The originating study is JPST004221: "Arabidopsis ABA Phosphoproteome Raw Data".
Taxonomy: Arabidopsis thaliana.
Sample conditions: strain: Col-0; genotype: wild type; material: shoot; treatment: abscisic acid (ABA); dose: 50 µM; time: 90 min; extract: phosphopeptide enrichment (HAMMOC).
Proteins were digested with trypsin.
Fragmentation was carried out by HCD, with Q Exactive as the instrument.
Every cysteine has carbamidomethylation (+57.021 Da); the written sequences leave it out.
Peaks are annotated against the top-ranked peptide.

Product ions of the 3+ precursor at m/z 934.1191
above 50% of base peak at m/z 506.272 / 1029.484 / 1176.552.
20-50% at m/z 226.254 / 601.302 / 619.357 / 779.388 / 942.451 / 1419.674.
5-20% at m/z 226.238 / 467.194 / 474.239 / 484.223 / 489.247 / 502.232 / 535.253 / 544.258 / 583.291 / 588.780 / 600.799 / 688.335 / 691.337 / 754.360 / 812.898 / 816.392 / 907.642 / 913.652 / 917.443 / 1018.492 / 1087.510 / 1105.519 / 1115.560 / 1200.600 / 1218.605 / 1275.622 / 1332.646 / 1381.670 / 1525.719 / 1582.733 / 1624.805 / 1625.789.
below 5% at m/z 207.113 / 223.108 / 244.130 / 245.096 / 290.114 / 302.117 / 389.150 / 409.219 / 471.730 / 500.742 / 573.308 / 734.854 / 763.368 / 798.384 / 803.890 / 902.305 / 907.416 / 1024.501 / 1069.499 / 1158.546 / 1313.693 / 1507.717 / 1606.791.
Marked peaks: 409.22 (y3 +SFR) | 506.27 (y4 +P) | 619.36 (y5 +L) | 779.39 (y6 +C) | 942.45 (y7 +Y) | 471.73 (y7^2) | 1029.48 (y8 +S) | 1176.55 (y9 +F) | 588.78 (y9^2) | 1275.62 (y10 +V) | 1332.65 (y11 +G) | 1419.67 (y12 +S) | 1582.73 (y13 +Y) | 302.12 (b3 +GPM[+15.9949]) | 389.15 (b4 +S) | 502.23 (b5 +L) | 601.30 (b6 +V) | 688.34 (b7 +S) | 816.39 (b8 +Q) | 917.44 (b9 +T) | 1018.49 (b10 +T) | 1105.52 (b11 +S) | 1218.61 (b12 +L) | 1381.67 (b13 +Y) | 1525.72 (b15 +SG) | 1624.81 (b16 +V) | 489.25 (y4-17) | 1158.55 (y9-18) | 484.22 (b5-18) | 583.29 (b6-18) | 798.38 (b8-18) | 1087.51 (b11-18) | 1200.60 (b12-18) | 1507.72 (b15-18) | 1606.79 (b16-18) | 474.24 (a5) | 573.31 (a6) | 244.13 (internal SGV) | 245.10 (internal PM[+15.9949])
Hits:
- GPM[+15.9949]SLVSQTTSLYSGVFSYCLPSFR [99%]
Precursor mass error: +3.8 ppm
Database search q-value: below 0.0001
From protein: Aspartyl protease AED3 (AED3, O04496)
Residues: 236-260
Neutral mass: 2799.335 Da